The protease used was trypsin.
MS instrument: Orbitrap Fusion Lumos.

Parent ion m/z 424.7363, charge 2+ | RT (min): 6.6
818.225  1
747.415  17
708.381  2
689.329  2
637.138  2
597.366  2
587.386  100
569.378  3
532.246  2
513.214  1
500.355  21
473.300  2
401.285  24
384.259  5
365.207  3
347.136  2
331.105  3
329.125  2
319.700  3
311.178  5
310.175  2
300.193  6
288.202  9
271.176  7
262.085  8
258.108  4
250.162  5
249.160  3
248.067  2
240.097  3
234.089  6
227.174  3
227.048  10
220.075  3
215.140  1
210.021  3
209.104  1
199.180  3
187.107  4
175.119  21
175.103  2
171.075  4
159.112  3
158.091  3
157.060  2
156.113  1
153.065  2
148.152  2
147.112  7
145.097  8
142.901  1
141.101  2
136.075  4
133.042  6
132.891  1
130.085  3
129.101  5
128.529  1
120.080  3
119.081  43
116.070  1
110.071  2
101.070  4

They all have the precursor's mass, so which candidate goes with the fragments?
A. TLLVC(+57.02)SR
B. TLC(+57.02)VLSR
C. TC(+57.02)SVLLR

Option C: TC(+57.02)SVLLR.

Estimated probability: 0.99
Fragment annotation: y1 (175.119); y2 (288.202); y3 (401.285); y4 (500.355); y5 (587.386); y6 (747.415); b2 (262.085); y1-17 (158.091); y2-17 (271.176); y3-17 (384.259); y5-18 (569.378); y6-18^2+ (365.207); b3-18 (331.105); a2 (234.089); int. SV-28 (159.112); int. SV (187.107); int. LL-28 (199.180); int. C(+57.02)S-28 (220.075); int. LL (227.174); int. C(+57.02)S (248.067); int. SVL (300.193); int. C(+57.02)SV-18 (329.125); int. C(+57.02)SV (347.136); imm C(cam) (133.042)